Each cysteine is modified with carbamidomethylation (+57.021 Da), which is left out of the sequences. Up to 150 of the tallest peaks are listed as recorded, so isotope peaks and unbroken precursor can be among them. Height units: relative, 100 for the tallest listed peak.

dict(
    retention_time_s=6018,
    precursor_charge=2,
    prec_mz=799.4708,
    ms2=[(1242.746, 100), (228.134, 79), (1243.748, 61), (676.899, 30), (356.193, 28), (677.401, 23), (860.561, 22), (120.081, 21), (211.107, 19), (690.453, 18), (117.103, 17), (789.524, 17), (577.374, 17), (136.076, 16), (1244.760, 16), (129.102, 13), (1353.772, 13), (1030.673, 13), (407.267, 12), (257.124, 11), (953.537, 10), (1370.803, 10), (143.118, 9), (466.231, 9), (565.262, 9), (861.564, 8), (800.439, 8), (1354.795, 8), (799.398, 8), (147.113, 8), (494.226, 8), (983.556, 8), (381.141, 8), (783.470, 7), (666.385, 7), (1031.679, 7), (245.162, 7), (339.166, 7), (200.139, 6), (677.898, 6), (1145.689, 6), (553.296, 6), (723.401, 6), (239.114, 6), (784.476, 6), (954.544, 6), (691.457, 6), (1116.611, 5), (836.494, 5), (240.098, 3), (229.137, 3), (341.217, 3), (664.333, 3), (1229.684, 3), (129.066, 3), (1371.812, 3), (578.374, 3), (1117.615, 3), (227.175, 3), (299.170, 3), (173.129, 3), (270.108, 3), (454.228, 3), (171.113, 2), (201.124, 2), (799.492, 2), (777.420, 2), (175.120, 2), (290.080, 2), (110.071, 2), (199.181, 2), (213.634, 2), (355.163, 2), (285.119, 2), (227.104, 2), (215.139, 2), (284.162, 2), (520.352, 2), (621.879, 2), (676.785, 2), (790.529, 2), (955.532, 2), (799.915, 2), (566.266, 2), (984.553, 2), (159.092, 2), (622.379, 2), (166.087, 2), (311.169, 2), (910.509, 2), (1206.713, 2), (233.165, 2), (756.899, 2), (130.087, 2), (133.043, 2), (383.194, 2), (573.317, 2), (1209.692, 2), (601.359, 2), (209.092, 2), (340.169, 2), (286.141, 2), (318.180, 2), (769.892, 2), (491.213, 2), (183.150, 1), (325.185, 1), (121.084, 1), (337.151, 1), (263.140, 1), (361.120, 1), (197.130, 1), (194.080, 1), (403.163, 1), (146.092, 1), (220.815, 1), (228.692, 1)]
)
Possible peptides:
* VQQPDGLAVLGIFLK, confident
Mods: none; Monoisotopic mass: 1596.9239 Da; Error: +2.0 ppm; Intensity explained: 70%; Bond coverage: 11 of 14; Taxon: Homo sapiens; Measured neutral mass: 1596.927 Da; Stretches of unproven order: V1-Q2, G6-L7, F13-L14
Labelled peaks:
1242.746 y_12
228.134 b_2
1243.748 y_12 isotope
676.899 y_13-H2O++
356.193 b_3
677.401 y_13-H2O++ isotope
860.561 y_8
120.081 F immonium
211.107 b_2-NH3
690.453 y_6
789.524 y_7
577.374 y_5
1244.760 y_12 2nd isotope
129.102 y_1-H2O
1353.772 y_13-NH3
1030.673 y_10
407.267 y_3
257.124 internal QQ
1370.803 y_13
143.118 internal GL-CO
861.564 y_8 isotope
147.113 y_1
1031.679 y_10 isotope
339.166 b_3-NH3
200.139 a_2
677.898 y_13-H2O++ 2nd isotope
1145.689 y_11
553.296 internal PDGLAV
691.457 y_6 isotope
229.137 b_2 isotope
341.217 internal GLAV
1371.812 y_13 isotope
578.374 y_5 isotope
270.108 internal PDG
454.228 internal PDGLA
171.113 internal GL
520.352 y_4
621.879 y_12++
790.529 y_7 isotope
622.379 y_12++ isotope
130.087 y_1-NH3
383.194 internal PDGL
340.169 b_3-NH3 isotope
286.141 internal DGL
318.180 internal GIF
121.084 F immonium isotope

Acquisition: The analysed material came from Homo sapiens. Sample details: material: lung tissue; clinical group: lung adenocarcinoma tumor; method: nanoLC-MS/MS, Q Exactive Plus, data-dependent, label-free. The fragmentation method was HCD.